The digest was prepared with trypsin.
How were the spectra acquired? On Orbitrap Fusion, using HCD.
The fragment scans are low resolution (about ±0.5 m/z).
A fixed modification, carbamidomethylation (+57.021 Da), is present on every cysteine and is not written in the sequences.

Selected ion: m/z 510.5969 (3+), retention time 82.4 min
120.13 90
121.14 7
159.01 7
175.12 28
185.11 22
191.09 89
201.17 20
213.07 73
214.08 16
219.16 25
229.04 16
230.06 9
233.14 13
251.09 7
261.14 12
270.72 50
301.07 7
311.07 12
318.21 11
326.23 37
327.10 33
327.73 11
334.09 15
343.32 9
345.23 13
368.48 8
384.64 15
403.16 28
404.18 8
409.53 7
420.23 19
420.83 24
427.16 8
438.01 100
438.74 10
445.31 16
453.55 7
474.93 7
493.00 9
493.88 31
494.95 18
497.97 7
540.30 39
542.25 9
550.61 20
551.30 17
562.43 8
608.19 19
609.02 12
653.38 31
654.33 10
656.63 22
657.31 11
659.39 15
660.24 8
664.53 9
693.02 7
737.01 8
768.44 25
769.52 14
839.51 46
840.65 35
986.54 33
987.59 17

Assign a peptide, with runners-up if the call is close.
AFPDLFADLHVER
Assignment confidence: 0.99

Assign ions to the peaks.
y1 175.12 | y3 403.16 | y4 540.30 | y4^2 270.72 | y5 653.38 | y6 768.44 | y6^2 384.64 | y7 839.51 | y7^2 420.23 | y8 986.54 | y8^2 493.88 | y9^2 550.61 | y10^2 608.19 | y11^2 656.63 | y11^3 438.01 | b2 219.16 | b2-H2O 201.17 | a2 191.09 | immonium F 120.13 | y3 isotope 404.18 | y5 isotope 654.33 | y6 isotope 769.52 | y8 isotope 987.59

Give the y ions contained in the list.
y1, y3, y4, y5, y6, y7, y8, y9, y10 and y11.

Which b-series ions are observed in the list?
b2.

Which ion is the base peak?
Assignment for m/z 438.01: y11^3, i.e. the last 11 residues (PDLFADLHVER), charge 3+.